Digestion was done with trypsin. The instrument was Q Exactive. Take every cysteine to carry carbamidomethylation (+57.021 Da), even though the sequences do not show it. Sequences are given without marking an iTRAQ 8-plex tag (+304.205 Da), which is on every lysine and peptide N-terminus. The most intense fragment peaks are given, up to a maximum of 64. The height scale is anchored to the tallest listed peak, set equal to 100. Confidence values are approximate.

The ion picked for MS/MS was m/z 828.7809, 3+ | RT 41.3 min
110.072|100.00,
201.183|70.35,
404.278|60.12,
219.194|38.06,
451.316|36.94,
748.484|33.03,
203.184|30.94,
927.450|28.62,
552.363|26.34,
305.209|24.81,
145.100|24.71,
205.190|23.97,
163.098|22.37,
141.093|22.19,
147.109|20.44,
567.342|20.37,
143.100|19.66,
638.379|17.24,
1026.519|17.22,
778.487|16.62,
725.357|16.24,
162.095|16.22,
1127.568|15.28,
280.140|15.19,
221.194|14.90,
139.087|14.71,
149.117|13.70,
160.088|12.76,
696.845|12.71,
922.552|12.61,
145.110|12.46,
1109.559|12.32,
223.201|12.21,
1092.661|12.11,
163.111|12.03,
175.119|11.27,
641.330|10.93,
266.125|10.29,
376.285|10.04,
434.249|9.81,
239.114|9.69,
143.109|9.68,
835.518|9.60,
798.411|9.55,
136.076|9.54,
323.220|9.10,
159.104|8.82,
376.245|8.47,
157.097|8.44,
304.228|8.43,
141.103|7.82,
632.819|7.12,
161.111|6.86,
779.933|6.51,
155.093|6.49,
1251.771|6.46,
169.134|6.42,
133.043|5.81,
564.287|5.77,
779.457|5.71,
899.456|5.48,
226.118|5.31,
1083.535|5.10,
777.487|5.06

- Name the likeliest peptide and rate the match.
  VYACEVTHQGLSSPVTK
Match confidence: firm
Not ruled out: none close

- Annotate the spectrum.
  451.32: y1, 552.36: y2, 748.48: y4, 835.52: y5, 922.55: y6, 1092.66: y8, 404.28: b1, 567.34: b2, 638.38: b3, 798.41: b4, 927.45: b5, 1026.52: b6, 1127.57: b7, 632.82: b8²⁺, 696.85: b9²⁺, 725.36: b10²⁺, 1109.56: b7-H2O, 376.29: a1, 899.46: a5, 239.11: internal TH, 266.13: internal HQ, 110.07: imm(H), 133.04: imm(C(cam)), 136.08: imm(Y), 305.21: intact tag

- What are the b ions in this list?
  b1, b2, b3, b4, b5, b6, b7, b8, b9 and b10.

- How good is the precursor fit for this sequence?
  Expected m/z 828.7841; deviation -3.8 ppm.

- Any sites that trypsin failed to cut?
  Zero missed sites.